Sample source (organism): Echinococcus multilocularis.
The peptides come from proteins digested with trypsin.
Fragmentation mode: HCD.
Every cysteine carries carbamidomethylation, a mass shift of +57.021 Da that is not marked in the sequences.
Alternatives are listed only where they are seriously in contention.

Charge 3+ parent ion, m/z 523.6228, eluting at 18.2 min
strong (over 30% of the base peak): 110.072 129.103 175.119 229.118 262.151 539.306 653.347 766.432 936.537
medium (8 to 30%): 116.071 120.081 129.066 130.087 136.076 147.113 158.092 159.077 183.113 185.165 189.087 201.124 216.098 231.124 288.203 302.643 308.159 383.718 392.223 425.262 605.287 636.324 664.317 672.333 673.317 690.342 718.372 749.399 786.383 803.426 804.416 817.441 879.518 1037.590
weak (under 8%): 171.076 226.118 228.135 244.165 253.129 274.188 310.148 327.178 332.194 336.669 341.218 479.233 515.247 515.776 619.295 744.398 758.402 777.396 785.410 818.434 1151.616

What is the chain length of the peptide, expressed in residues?
Residues: 14.

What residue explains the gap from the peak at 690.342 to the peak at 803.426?
The distance between the peaks is 113.084, which fits the residue mass of leucine or isoleucine (L/I), 113.084.

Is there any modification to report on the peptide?
No modification to report.

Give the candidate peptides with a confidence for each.
KSTTNTGLLNNHLR
Chance of being right: 99%
Competing matches: none in contention

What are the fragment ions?
Imm-H = 110.07, y1-NH3 = 158.09, internal TG = 159.08, internal ST-H2O = 171.08, y1 = 175.12, internal ST = 189.09, internal TN = 216.10, internal LN = 228.14, y2 = 288.20, b6-H2O(2+) = 308.16, y5(2+) = 327.18, b7-H2O(2+) = 336.67, internal LLN = 341.22, y6(2+) = 383.72, y3 = 425.26, internal LNNH = 479.23, b5-NH3 = 515.25, b10(2+) = 515.78, y4 = 539.31, y5-NH3 = 636.32, y5 = 653.35, b7-H2O = 672.33, b7-NH3 = 673.32, b7 = 690.34, y6-NH3 = 749.40, y6 = 766.43, b8-H2O = 785.41, b8 = 803.43, y7 = 879.52, y8 = 936.54, y9 = 1037.59

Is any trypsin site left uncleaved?
n = 1; after K1.

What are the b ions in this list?
b7, b8 and b10.

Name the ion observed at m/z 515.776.
Peak at m/z 515.776, assigned b10(2+): the first 10 residues (KSTTNTGLLN), charge 2+.